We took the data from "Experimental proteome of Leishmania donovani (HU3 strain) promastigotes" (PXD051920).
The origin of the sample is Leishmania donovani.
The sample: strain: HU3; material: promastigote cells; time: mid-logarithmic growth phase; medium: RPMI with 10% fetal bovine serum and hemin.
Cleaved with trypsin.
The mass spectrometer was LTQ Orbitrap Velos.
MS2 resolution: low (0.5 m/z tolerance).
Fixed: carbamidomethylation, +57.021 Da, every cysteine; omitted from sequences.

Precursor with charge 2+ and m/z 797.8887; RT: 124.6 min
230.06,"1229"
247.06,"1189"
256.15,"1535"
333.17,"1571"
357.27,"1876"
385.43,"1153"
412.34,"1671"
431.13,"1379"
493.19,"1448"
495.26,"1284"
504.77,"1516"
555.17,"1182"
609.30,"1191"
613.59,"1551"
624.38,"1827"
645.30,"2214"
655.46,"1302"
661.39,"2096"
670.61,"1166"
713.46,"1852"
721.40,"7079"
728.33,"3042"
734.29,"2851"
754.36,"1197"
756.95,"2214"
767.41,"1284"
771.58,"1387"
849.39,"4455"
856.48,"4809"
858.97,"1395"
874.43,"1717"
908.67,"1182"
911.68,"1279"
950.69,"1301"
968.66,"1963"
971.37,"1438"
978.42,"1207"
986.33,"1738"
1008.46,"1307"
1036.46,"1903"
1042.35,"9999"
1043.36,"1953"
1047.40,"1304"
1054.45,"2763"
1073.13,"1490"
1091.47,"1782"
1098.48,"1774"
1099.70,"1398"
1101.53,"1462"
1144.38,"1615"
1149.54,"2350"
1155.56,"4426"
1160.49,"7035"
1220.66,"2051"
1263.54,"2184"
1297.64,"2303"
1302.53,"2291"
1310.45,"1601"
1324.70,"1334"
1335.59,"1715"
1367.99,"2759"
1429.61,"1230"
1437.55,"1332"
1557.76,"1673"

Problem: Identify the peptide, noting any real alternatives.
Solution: LPSAALGDM(+15.99)VMCSVK, probability 95%

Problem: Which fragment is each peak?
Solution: y3 = 333.17, a5 = 412.34, y4 = 493.19, y5 = 624.38, b10 = 971.37, y9 = 1042.35, y9 iso1 = 1043.36, y10 = 1155.56, y12 = 1297.64

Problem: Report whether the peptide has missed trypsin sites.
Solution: No.

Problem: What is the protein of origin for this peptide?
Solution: 60S ribosomal protein L23, putative (CGC20_14830, A0A3Q8IIA7), residues 51 to 65.

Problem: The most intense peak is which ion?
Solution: For m/z 1042.35, the assignment is y9: the last 9 residues (GDMVMCSVK), charge 1+.

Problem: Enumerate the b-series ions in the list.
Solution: b10.